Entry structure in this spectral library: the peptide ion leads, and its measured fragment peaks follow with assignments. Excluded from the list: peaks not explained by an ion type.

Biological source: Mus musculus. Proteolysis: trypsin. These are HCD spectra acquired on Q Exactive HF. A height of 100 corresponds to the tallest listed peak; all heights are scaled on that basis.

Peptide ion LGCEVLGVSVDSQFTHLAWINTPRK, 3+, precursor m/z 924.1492
[
110.071;16 H immonium
120.081;21 F immonium
147.113;14 y1
171.113;21 b2
233.059;13 int(CE)
274.122;21 b3
290.081;25 int(GCE)
332.128;17 int(CEV)
385.154;14 b4-H2O
389.148;38 int(GCEV)
400.267;18 y3
403.164;50 b4
474.238;39 a5
502.232;51 b5
615.356;24 y5
728.442;24 y6
849.956;38 y14²⁺
907.468;19 y15²⁺
914.523;28 y7
957.006;18 y16²⁺
985.559;44 y8
1000.521;100 y17²⁺
1050.053;27 y18²⁺
1135.114;100 y20²⁺
1184.644;17 y21²⁺
1235.701;19 y10
1336.749;16 y11
]
Probability: 99%

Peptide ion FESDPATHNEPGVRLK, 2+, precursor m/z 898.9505
[
120.081;5 F immonium
249.123;10 a2
277.119;15 b2
416.300;5 y3
479.176;8 b4
525.297;4 y9²⁺
575.819;7 y10²⁺
647.270;3 b6
650.286;4 int(PATHNE)
650.857;11 y12-H2O²⁺
651.356;13 y12-NH3²⁺
659.864;100 y12²⁺
669.440;40 y6
717.380;3 y13²⁺
717.878;4 y13²⁺ iso1
748.316;4 b7
760.897;13 y14²⁺
769.347;4 b14²⁺
798.486;7 y7
825.417;3 y15²⁺
825.903;8 b15²⁺
885.370;5 b8
889.946;14 p-H2O²⁺
890.441;18 p-NH3²⁺
912.525;17 y8
1049.585;19 y9
1128.458;12 b10
1150.637;9 y10
1221.677;4 y11
1318.721;15 y12
]
Probability: 99%

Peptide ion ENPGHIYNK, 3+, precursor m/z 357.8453
[
110.072;50 H immonium
129.102;100 y1-H2O
130.087;33 y1-NH3
136.075;32 Y immonium
147.113;63 y1
226.083;43 b2-H2O
244.130;21 y2-NH3
261.157;26 y2
292.140;38 int(PGH)
337.685;32 y5²⁺
366.199;18 y6²⁺
414.723;68 y7²⁺
424.220;38 y3
537.301;22 y4
]
Probability: 99%

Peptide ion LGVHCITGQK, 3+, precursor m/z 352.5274
[
101.071;17 Q immonium
110.072;70 H immonium
129.102;100 y1-H2O
130.086;45 y1-NH3
143.117;7 a2
147.112;50 y1
241.076;17 int(HC)
258.144;8 y2-NH3
332.191;14 y3
385.188;10 y7-NH3²⁺
393.699;82 y7²⁺
397.166;19 int(GVHC)
433.243;24 y4
471.744;25 y9²⁺
482.253;7 a5
510.251;14 b5
546.325;13 y5
649.334;46 y6
786.388;15 y7
]
Probability: 99%